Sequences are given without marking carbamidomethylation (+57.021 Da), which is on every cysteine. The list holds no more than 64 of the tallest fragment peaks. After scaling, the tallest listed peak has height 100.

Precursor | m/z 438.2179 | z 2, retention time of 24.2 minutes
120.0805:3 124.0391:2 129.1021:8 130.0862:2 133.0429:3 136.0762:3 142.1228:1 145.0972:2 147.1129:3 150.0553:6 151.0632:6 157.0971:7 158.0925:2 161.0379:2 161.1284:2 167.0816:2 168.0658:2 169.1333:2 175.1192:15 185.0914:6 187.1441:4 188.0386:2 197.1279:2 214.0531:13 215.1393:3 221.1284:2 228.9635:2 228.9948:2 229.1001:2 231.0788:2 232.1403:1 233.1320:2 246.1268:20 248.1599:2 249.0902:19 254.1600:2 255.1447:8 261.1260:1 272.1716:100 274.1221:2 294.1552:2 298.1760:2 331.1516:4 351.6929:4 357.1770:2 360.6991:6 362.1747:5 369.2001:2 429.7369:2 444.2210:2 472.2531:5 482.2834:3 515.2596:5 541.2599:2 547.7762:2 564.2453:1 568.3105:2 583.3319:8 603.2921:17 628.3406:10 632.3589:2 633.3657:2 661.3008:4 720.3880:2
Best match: LTPEEMR, probability 80%
Peak annotations:
175.1192,y1
661.3008,y5
331.1516,y5^2+
187.1441,a2
215.1393,b2
197.1279,b2-18
158.0925,y1-17
564.2453,y4

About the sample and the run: Conditions of this sample: organism: Metallosphaera javensis; material: whole cells; treatment: none (host monoculture). Protein cleavage by trypsin. These are HCD spectra acquired on Orbitrap Exploris 480.